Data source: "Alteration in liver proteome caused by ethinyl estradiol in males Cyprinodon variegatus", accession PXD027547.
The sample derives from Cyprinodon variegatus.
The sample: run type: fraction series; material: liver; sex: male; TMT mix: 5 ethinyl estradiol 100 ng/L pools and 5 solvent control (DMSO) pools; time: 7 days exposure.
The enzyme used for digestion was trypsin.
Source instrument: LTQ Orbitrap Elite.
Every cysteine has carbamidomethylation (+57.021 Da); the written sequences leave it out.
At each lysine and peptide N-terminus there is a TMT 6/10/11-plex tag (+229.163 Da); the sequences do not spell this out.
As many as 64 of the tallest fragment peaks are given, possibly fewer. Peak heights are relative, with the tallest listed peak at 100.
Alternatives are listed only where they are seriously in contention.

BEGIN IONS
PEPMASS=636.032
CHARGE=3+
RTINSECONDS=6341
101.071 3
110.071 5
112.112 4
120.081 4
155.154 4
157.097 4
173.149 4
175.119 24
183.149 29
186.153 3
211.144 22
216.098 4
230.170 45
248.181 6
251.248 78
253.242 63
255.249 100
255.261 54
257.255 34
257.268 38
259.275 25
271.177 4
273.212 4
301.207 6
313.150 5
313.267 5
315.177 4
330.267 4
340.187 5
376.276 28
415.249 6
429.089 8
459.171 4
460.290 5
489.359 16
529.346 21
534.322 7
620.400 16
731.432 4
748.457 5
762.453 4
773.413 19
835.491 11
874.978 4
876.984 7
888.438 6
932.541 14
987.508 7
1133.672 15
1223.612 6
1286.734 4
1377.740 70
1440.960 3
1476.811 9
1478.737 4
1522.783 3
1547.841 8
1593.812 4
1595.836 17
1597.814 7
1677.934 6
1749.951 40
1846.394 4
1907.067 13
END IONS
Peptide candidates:
* ANFKVDEDVAALR - 0.99
Elemental formula: C79[13C]8H142N20[15N]2O25; Explained intensity: 27%; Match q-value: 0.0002; Protein match: Annexin (A0A3Q2CUX3); Position in protein: 33-45; Protein's organism: Cyprinodon variegatus; Observed mass: 1905.074 Da; Order taken from the database: F3-K4, E7-D8, A11-L12
Explained peaks: 175.119 y1 +R; 529.346 y5; 773.413 y7 +ED; 888.438 y8 +D; 987.508 y9 +V; 301.207 b1 +A; 415.249 b2 +N; 460.290 b4(2+) +FK; 1133.672 b6 +VD; 1377.740 b8 +ED; 1476.811 b9 +V; 1547.841 b10 +A; 271.177 y2-17; 273.212 a1; 534.322 a3; 459.171 int. VDED; 120.081 imm(F); 230.170 tag ion